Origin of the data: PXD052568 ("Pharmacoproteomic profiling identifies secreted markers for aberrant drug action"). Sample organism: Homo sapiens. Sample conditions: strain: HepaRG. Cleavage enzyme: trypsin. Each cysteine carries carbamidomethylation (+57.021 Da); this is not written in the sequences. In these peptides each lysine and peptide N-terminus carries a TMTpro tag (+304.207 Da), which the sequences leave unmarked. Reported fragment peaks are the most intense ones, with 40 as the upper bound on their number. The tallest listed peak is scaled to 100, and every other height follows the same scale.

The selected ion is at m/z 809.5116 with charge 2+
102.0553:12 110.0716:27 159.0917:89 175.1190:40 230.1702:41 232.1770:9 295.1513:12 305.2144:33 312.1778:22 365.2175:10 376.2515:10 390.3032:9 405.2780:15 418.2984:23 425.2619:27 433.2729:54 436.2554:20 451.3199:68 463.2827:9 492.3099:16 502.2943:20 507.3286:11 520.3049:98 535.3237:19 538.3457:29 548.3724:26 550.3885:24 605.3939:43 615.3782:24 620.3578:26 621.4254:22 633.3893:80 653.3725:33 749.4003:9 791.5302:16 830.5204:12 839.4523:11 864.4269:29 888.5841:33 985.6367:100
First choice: QSLPPGLAVK [0.99]
Modifications: only the fixed ones
Molecular formula: C62[13C]14H130N14[15N]4O19
Monoisotopic mass: 1617.0111 Da
Mass error: -1.5 ppm
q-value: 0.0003
From protein: Large ribosomal subunit protein eL38 (RPL38, P63173)
Measured neutral mass: 1617.009 Da
Residues whose order the peaks leave open: G6-L7
Fragment matches:
y1 451.3199
y2 550.3885
y3 621.4254
y5 791.5302
y6 888.5841
y7 985.6367
b1 433.2729
b2 520.3049
b3 633.3893
b2-H2O 502.2943
b3-H2O 615.3782
a1 405.2780
a2 492.3099
a3 605.3939
LPPG internal 365.2175
PPGLA internal 436.2554
PPGLAV internal 535.3237
whole tag 305.2144